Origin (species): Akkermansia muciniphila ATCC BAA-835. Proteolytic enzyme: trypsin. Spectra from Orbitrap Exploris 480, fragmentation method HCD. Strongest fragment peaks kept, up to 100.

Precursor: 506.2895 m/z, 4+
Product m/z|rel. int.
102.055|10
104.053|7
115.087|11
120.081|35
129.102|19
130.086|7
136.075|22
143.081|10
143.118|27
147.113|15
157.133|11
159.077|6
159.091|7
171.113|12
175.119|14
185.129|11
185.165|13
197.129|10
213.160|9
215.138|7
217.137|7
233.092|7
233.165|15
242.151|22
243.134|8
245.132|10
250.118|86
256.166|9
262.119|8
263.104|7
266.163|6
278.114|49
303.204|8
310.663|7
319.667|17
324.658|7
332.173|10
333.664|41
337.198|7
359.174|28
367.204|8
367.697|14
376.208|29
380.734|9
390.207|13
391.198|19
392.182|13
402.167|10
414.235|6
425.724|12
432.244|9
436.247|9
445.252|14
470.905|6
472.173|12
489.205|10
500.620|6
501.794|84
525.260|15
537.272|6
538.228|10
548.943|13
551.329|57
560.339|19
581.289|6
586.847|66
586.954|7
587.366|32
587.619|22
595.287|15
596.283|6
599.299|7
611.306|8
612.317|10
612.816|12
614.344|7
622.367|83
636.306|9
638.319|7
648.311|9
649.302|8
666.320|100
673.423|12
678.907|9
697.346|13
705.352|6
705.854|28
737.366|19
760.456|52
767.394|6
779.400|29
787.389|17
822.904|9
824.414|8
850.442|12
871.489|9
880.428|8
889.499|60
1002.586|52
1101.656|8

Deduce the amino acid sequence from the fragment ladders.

Neutral precursor mass: 2021.129 Da, from m/z 506.2895 at charge 4+.

y series, reading in from the C-terminus, initial value water plus a proton (19.018):
y1 147.113: +128.095 = K
y? 303.204: +156.091 = perhaps R, or G + V (order unknown)
y? 432.244: +129.040 = E
y? 560.339: +128.095 = K
y? 673.423: +113.084 = L/I
y? 760.456: +87.033 = S
y? 889.499: +129.043 = E
y? 1002.586: +113.087 = L/I
y? 1101.656: +99.070 = V
Going from the last y ion to the whole peptide (MH+): 920.48 = residues left unassigned

b ions, from the N-terminus, starting at a proton (1.007):
b2 266.163: +265.156 = perhaps H + K (order unknown)
b3 337.198: +71.035 = A
b5 595.287: +258.089 = possibly E + E
b6 666.320: +71.033 = A
b7 779.400: +113.080 = L/I
b8 850.442: +71.042 = A

Joining the ladders at b 850.442 and y 1101.656: 71.05 = A

So far the sequence reads [265.156 Da]A[258.089 Da]ALAAVLESLKE[156.091 Da]K, with masses in place of the unread parts. Read L as L or I.

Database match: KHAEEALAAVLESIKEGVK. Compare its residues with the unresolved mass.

265.156: KH, 265.154 by calculation
258.089: EE, 258.085 by calculation
156.091: GV, 156.090 by calculation
Peptide mass: 2021.116 Da (calculated).

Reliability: highly likely
Matched peaks: [(147.113, "y1+"), (303.204, "y3+"), (432.244, "y4+"), (560.339, "y5+"), (673.423, "y6+"), (760.456, "y7+"), (380.734, "y7++"), (889.499, "y8+"), (445.252, "y8++"), (1002.586, "y9+"), (501.794, "y9++"), (1101.656, "y10+"), (551.329, "y10++"), (586.847, "y11++"), (622.367, "y12++"), (678.907, "y13++"), (266.163, "b2+"), (337.198, "b3+"), (595.287, "b5+"), (666.320, "b6+"), (333.664, "b6++"), (779.400, "b7+"), (390.207, "b7++"), (850.442, "b8+"), (425.724, "b8++"), (129.102, "y1-H2O+"), (130.086, "y1-NH3+"), (414.235, "y4-H2O+"), (871.489, "y8-H2O+"), (436.247, "y8-H2O++"), (648.311, "b6-H2O+"), (324.658, "b6-H2O++"), (115.087, "internal AA-CO"), (143.081, "internal AA"), (143.118, "internal AV-CO"), (157.133, "internal AL-CO"), (171.113, "internal AV"), (185.129, "internal AL"), (185.165, "internal VL-CO"), (213.160, "internal VL"), (215.138, "internal LE-CO"), (242.151, "internal AAV"), (243.134, "internal LE"), (256.166, "internal ALA"), (102.055, "immonium E")]